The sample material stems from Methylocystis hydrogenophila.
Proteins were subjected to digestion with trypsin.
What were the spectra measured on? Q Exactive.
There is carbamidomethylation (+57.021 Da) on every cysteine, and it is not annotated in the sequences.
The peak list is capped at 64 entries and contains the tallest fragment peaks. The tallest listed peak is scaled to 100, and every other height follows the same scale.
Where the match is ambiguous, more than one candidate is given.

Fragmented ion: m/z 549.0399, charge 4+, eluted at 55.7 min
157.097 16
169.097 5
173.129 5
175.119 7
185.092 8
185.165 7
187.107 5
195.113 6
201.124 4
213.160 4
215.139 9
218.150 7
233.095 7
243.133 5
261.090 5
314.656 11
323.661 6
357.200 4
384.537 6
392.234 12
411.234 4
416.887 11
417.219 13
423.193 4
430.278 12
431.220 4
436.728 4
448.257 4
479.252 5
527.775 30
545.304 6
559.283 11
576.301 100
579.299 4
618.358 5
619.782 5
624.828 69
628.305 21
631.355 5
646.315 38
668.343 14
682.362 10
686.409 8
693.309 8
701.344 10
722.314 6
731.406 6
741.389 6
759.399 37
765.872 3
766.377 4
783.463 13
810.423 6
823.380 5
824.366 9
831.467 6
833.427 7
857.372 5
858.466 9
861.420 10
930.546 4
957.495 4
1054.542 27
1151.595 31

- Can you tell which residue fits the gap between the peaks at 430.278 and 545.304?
  The gap amounts to 115.026; the matching residue is aspartate (D) at residue mass 115.027.

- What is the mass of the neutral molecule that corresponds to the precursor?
  With 1.00728 as the proton mass, (m/z − 1.00728) × 4 = 2192.130 Da.

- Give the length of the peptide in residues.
  The peptide has 21 residues.

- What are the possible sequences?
  KGSTGQSIVSPPPFQHDLAAR
Confidence in the match: confident
Competing matches: -

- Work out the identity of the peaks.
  {"y1 +R": 175.119, "y4 +LAA": 430.278, "y5 +D": 545.304, "y6 +H": 682.362, "y7 +Q": 810.423, "y8 +F": 957.495, "y8^2+": 479.252, "y9 +P": 1054.542, "y9^2+": 527.775, "y10 +P": 1151.595, "y10^2+": 576.301, "y10^3+": 384.537, "y11^2+ +P": 624.828, "y11^3+": 416.887, "y12^2+ +S": 668.343, "b6": 559.283, "b7 +S": 646.315, "b7^2+": 323.661, "b8 +I": 759.399, "b9 +V": 858.466, "b2-NH3": 169.097, "b7-H2O": 628.305, "b7-H2O^2+": 314.656, "b8-H2O": 741.389, "a8": 731.406, "int SP-CO": 157.097, "int SI-CO": 173.129, "int SP": 185.092, "int IV-CO": 185.165, "int VS": 187.107, "int PP": 195.113, "int SI": 201.124, "int IV": 213.160, "y11^3+ M+1": 417.219}